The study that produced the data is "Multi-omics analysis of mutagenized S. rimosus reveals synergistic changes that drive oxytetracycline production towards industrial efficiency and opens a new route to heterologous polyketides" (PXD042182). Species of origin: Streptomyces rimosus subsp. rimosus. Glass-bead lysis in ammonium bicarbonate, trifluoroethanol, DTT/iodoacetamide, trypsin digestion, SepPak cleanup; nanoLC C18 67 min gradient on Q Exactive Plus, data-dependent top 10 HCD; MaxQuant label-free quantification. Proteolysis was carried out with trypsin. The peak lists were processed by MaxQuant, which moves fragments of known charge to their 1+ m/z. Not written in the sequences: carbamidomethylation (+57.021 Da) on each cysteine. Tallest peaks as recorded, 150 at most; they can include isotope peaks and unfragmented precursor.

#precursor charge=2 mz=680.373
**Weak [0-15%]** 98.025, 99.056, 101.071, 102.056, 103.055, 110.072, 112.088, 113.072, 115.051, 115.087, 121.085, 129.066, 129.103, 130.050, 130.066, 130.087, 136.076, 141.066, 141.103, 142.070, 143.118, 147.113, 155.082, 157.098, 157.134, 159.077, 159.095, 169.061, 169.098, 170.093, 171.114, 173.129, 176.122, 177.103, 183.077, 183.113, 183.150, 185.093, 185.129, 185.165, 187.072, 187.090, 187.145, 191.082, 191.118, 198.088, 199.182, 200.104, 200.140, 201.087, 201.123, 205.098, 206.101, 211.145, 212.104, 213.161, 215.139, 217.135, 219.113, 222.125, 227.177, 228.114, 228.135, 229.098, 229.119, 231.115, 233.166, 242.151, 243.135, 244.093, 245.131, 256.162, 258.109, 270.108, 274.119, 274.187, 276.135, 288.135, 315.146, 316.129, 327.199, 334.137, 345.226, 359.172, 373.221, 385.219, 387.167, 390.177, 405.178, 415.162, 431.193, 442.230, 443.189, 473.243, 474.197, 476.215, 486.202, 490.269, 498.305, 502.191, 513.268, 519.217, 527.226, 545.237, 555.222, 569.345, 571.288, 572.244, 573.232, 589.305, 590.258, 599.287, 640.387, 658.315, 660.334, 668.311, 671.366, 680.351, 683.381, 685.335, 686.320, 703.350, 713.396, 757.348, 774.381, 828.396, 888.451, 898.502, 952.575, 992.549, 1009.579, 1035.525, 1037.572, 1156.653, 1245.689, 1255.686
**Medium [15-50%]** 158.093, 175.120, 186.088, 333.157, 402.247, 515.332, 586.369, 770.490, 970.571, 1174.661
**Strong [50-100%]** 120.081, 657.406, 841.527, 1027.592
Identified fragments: internal-GA-CO 101.07; E immonium 102.06; R-NH3 immonium 112.09; F immonium 120.08; F immonium M+1 121.09; internal-GA 129.07; internal-LG-CO 143.12; internal-AL-CO 157.13; a2 158.09; internal-GE-CO 159.08; a2 M+1 159.10; b2-NH3 169.06; internal-LG 171.11; y1 175.12; y1 M+1 176.12; internal-FG-CO 177.10; internal-EA-H2O 183.08; internal-AL 185.13; b2 186.09; internal-GE 187.07; b2 M+1 187.09; internal-AF-CO 191.12; internal-EA 201.09; internal-FG 205.10; internal-FG M+1 206.10; internal-AF 219.11; internal-GAV 228.14; internal-ALG 242.15; internal-GEA 258.11; y2 274.19; internal-AFG 276.14; b3-H2O 315.15; b3-NH3 316.13; b3 333.16; y3 345.23; y4-NH3 385.22; b4 390.18; y4 402.25; internal-AFGE 405.18; y5-NH3 498.31; b5-NH3 502.19; y5 515.33; b5 519.22; y6-NH3 569.35; b6-H2O 572.24; b6-NH3 573.23; y6 586.37; b6 590.26; y7 657.41; precursor-H2O++ 671.37; b7-H2O 685.34; b7-NH3 686.32; b7 703.35; b8-NH3 757.35; y8 770.49; b8 774.38; b9-NH3 828.40; y9 841.53; y10 970.57; y11-H2O 1009.58; y11 1027.59; y12-H2O 1156.65; y12 1174.66; y13 1245.69
Likeliest peptide: NAFGEALAALGAVR [99%]
Mods: none
Molecular formula: C60H98N18O18
Calculated monoisotopic mass: 1358.7306 Da
Share of listed intensity explained: 84%
Bond coverage: 13 of 13
Protein: Transketolase 2 (tktB, A0ABY3YVY9)
Taxon: Streptomyces rimosus